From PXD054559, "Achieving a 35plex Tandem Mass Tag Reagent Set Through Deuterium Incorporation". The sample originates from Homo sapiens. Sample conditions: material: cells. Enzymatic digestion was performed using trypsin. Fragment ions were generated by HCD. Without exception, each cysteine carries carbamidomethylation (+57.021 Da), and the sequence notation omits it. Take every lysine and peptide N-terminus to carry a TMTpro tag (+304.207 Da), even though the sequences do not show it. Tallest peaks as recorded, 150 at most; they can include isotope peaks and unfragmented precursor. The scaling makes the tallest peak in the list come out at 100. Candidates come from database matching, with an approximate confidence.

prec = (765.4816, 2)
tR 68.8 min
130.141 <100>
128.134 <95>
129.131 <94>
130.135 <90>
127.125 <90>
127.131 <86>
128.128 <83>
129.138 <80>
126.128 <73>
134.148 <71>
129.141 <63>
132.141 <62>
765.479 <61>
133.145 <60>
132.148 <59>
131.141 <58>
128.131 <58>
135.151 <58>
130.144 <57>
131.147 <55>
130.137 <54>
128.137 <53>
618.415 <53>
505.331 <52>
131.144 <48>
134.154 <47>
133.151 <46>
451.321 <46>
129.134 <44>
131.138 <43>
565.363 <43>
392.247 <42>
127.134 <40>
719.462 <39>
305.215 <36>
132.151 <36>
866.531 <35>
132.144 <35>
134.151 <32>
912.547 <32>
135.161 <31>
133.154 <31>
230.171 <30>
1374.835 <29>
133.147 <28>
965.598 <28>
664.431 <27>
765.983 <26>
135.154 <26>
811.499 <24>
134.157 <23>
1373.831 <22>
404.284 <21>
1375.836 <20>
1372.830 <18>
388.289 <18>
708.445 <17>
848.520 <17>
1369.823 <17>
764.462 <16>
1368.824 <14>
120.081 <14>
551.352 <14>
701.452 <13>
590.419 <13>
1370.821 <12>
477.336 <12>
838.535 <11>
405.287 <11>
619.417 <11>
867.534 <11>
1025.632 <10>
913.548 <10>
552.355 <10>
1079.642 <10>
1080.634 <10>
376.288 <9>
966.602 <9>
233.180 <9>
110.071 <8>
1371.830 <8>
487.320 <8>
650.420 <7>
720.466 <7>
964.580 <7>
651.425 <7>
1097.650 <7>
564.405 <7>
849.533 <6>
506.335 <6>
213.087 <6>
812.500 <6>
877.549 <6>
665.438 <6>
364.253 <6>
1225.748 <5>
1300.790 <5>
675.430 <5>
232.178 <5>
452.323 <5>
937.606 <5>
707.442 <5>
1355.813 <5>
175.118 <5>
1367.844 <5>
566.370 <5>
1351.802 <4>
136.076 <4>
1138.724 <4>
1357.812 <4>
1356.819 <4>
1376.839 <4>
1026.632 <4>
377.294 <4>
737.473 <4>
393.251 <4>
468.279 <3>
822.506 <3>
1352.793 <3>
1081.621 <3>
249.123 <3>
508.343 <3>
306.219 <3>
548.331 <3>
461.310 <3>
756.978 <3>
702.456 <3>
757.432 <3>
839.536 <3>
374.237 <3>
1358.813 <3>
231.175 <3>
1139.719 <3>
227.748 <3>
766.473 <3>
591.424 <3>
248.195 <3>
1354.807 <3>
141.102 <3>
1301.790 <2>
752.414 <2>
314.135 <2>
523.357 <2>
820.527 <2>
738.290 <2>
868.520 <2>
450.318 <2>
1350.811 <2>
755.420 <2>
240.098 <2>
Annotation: 451.32 -> y_1, 565.36 -> y_2, 664.43 -> y_3, 811.50 -> y_4, 912.55 -> y_5, 1025.63 -> y_6, 1138.72 -> y_7, 392.25 -> b_1, 505.33 -> b_2, 618.42 -> b_3, 719.46 -> b_4, 866.53 -> b_5, 965.60 -> b_6, 1079.64 -> b_7, 548.33 -> y_2-NH3, 487.32 -> b_2-H2O, 701.45 -> b_4-H2O, 848.52 -> b_5-H2O, 364.25 -> a_1, 477.34 -> a_2, 590.42 -> a_3, 838.54 -> a_5, 937.61 -> a_6, 765.48 -> precursor²⁺, 249.12 -> int(TF), 120.08 -> F immonium, 305.22 -> cleaved tag, 126.13 -> tag reporter, 127.13 -> tag reporter, 127.13 -> tag reporter, 127.13 -> tag reporter, 128.13 -> tag reporter, 128.13 -> tag reporter, 128.13 -> tag reporter, 128.14 -> tag reporter, 129.13 -> tag reporter, 129.13 -> tag reporter, 129.14 -> tag reporter, 129.14 -> tag reporter, 130.14 -> tag reporter, 130.14 -> tag reporter, 130.14 -> tag reporter, 130.14 -> tag reporter, 131.14 -> tag reporter, 131.14 -> tag reporter, 131.14 -> tag reporter, 131.15 -> tag reporter, 132.14 -> tag reporter, 132.14 -> tag reporter, 132.15 -> tag reporter, 132.15 -> tag reporter, 133.15 -> tag reporter, 133.15 -> tag reporter, 133.15 -> tag reporter, 133.15 -> tag reporter, 134.15 -> tag reporter, 134.15 -> tag reporter, 134.15 -> tag reporter, 134.16 -> tag reporter, 135.15 -> tag reporter, 135.15 -> tag reporter, 135.16 -> tag reporter, 306.22 -> cleaved tag 13C, 393.25 -> b_1 13C, 452.32 -> y_1 13C, 506.34 -> b_2 13C, 566.37 -> y_2 13C, 591.42 -> a_3 13C, 619.42 -> b_3 13C, 665.44 -> y_3 13C, 702.46 -> b_4-H2O 13C, 720.47 -> b_4 13C, 765.98 -> precursor²⁺ 13C, 812.50 -> y_4 13C, 839.54 -> a_5 13C, 867.53 -> b_5 13C, 913.55 -> y_5 13C, 966.60 -> b_6 13C, 1026.63 -> y_6 13C, 1139.72 -> y_7 13C
Sequence: SLITFVNK [0.99]
PTMs: only the fixed ones; Theoretical neutral mass: 1528.9474 Da; Precursor error: +0.8 ppm; Matched intensity: 85%; Bond coverage: 7 of 7; Protein's organism: Homo sapiens